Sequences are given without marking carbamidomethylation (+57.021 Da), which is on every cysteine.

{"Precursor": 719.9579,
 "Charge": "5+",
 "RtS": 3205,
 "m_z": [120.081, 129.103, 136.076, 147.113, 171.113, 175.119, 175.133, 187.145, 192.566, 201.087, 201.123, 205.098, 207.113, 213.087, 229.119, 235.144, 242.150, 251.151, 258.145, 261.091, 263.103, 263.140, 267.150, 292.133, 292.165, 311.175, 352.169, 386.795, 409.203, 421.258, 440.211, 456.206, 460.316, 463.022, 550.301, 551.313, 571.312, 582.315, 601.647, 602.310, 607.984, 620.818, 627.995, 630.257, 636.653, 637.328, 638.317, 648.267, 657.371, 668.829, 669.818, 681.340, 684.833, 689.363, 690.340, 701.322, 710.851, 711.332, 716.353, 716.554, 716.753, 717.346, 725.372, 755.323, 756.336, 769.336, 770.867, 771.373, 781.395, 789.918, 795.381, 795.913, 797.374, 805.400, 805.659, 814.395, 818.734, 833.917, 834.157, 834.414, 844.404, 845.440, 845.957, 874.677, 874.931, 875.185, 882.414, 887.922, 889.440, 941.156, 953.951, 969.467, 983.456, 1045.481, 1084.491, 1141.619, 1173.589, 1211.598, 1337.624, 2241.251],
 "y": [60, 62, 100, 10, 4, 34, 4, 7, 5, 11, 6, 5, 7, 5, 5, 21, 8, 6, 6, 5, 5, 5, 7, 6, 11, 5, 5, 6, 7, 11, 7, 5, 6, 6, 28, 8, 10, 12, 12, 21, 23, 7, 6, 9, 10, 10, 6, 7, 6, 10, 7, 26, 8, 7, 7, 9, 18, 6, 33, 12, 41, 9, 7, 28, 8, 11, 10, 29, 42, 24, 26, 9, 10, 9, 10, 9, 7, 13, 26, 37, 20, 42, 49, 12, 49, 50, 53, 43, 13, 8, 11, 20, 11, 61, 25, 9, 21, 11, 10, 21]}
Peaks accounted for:
| m/z | ion |
|---|---|
| 175.119 | y1 |
| 421.258 | y3 |
| 550.301 | y4 |
| 681.340 | y5 |
| 795.381 | y6 |
| 882.414 | y7 |
| 1045.481 | y8 |
| 1173.589 | y9 |
| 668.829 | y10^2 |
| 770.867 | y12^2 |
| 844.404 | y13^2 |
| 887.922 | y14^2 |
| 263.140 | b2 |
| 834.414 | b7 |
| 781.395 | b14^2 |
| 845.440 | b15^2 |
| 636.653 | b17^3 |
| 1211.598 | b21^2 |
| 409.203 | b7-NH3^2 |
| 235.144 | a2 |
| 716.353 | prec-NH3^5 |
| 171.113 | internal-VA |
| 205.098 | internal-FG |
| 242.150 | internal-VAA |
| 258.145 | internal-SVA |
| 261.091 | internal-ME |
| 292.133 | internal-SFG |
| 292.165 | internal-YK |
| 352.169 | internal-FGF |
| 120.081 | immonium F |
| 136.076 | immonium Y |
| 716.554 | prec-NH3^5 M+1 |
| 716.753 | prec-NH3^5 M+2 |
| 771.373 | y12^2 M+1 |
ID: VYDNRVSVAARMAQKMSFGFYKYSNMEFVR picked at isotope +1
Confidence: 0.90
Mods: none | Calculated monoisotopic mass: 3593.7370 Da | Cleavages seen: 16 of 29 | Precursor neutral mass: 3594.753 Da (M+1 peak) | Order not shown by the fragments: V1-Y2, D3-S7, V8-Q14, G19-F20, F28-V29

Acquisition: Taxonomy: Homo sapiens. The proteins had been digested by trypsin. Dissociation method: HCD.